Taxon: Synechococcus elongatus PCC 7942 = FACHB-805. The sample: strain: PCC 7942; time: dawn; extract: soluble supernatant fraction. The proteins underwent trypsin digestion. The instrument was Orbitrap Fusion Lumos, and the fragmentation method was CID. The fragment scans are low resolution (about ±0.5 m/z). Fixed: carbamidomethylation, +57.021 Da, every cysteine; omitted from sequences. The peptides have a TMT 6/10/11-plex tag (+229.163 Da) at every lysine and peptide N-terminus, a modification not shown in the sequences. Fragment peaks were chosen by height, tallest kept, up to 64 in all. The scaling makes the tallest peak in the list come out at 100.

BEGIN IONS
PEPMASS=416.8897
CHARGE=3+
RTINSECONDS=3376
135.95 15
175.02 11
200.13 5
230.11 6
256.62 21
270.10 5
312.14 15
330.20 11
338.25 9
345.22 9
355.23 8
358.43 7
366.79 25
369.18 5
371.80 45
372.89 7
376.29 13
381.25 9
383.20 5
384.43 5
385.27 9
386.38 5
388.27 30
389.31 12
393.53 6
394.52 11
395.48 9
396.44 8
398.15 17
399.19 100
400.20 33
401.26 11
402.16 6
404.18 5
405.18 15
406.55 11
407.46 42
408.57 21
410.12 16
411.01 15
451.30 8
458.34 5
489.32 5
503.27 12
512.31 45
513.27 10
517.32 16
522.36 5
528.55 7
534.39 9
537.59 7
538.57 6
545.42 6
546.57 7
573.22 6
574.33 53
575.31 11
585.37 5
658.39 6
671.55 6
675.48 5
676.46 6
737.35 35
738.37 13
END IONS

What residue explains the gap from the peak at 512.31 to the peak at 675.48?
The spacing comes out at 163.17. That corresponds to tyrosine (Y), residue mass 163.06.

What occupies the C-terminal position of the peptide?
That is arginine (R).

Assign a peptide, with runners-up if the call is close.
SAEGYLSHR
Confidence: confident, 99%

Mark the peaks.
  175.02 y1
  312.14 y2
  399.19 y3
  200.13 y3++
  512.31 y4
  256.62 y4++
  675.48 y5
  338.25 y5++
  366.79 y6++
  388.27 b2
  517.32 b3
  574.33 b4
  737.35 b5
  369.18 b5++
  381.25 y3-H2O
  489.32 a3
  135.95 Imm-Y
  400.20 y3 isotope
  513.27 y4 isotope
  575.31 b4 isotope
  738.37 b5 isotope

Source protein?
DUF3386 domain-containing protein (Synpcc7942_2583, Q31K06), residues 146 to 154.

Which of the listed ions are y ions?
y1, y2, y3, y4, y5 and y6.

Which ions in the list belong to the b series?
b2, b3, b4 and b5.

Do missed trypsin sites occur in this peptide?
It has none.